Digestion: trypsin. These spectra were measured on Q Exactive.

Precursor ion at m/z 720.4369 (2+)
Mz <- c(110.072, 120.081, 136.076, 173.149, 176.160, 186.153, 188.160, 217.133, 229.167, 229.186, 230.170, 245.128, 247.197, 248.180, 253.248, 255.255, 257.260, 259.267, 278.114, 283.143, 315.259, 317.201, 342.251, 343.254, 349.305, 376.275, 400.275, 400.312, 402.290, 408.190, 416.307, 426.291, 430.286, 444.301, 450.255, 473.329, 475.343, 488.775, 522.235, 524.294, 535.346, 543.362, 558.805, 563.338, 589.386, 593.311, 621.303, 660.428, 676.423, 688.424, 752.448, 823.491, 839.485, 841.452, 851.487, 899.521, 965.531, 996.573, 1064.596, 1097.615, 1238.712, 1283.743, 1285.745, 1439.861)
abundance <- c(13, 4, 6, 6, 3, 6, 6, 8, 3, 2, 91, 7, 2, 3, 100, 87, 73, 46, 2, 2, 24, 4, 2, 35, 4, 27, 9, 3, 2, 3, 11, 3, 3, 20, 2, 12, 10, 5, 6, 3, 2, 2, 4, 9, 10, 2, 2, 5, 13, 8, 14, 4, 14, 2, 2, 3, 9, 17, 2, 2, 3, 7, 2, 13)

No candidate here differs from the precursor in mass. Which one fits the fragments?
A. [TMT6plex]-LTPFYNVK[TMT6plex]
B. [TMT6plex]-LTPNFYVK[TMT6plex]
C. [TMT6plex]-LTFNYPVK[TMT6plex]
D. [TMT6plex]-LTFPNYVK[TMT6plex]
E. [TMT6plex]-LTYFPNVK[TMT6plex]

Candidate A, [TMT6plex]-LTPFYNVK[TMT6plex]. b and y ions that find a matching peak: 13 for A, 10 for B, 8 for C, 10 for D and 10 for E.

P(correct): 99%
Peaks accounted for:
120.08  imm F
136.08  imm Y
230.17  tag ion
315.26  a1
343.25  b1
376.28  y1
408.19  int PFY
416.31  a2
426.29  b2-18
444.30  b2
475.34  y2
522.24  int PFYN
589.39  y3
621.30  int PFYNV
660.43  a4
688.42  b4
752.45  y4
823.49  a5
851.49  b5
899.52  y5
965.53  b6
996.57  y6
1064.60  b7
1097.62  y7
1439.86  precursor